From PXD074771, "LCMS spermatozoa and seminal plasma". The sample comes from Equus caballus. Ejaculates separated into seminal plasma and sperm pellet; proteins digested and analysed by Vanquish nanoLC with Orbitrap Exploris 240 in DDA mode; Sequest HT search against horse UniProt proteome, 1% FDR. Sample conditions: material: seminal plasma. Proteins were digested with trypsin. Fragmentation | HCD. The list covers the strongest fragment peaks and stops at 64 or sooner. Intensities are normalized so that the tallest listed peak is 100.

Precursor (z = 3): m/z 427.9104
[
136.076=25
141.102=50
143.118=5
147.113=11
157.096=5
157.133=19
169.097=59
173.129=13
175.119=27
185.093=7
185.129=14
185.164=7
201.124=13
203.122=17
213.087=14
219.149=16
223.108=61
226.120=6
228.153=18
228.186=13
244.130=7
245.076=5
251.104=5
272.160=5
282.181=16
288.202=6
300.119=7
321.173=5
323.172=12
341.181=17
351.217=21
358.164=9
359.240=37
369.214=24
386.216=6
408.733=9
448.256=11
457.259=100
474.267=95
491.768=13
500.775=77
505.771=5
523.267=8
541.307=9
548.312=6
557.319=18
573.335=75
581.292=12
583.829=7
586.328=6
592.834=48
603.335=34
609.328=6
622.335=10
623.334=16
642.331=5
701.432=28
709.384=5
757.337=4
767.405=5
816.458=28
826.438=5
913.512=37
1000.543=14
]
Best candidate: PALSPDKVDALR (confidence 0.99)
PTMs: none
Molecular formula: C56H96N16O18
Theoretical neutral mass: 1280.7089 Da
Precursor error: +0.4 ppm
Explained intensity: 74%
Backbone bonds with an ion: 11 of 11
Measured neutral mass: 1280.709 Da
Order not fixed by the main ion series: none
Peak assignments:
y1	175.119
y2	288.202
y3	359.240
y4	474.267
y5	573.335
y6	701.432
y6++	351.217
y7	816.458
y7++	408.733
y8	913.512
y8++	457.259
y9	1000.543
y9++	500.775
y10++	557.319
y11++	592.834
b2	169.097
b3	282.181
b4	369.214
b6	581.292
b7	709.384
y9-H2O++	491.768
y10-H2O++	548.312
y11-H2O++	583.829
b5-H2O	448.256
a2	141.102
int. SP-CO	157.096
int. AL-CO	157.133
int. LS-CO	173.129
int. SP	185.093
int. AL	185.129
int. LS	201.124
int. PD	213.087
int. DK	244.130
int. ALS	272.160
int. SPD	300.119
int. PDK	341.181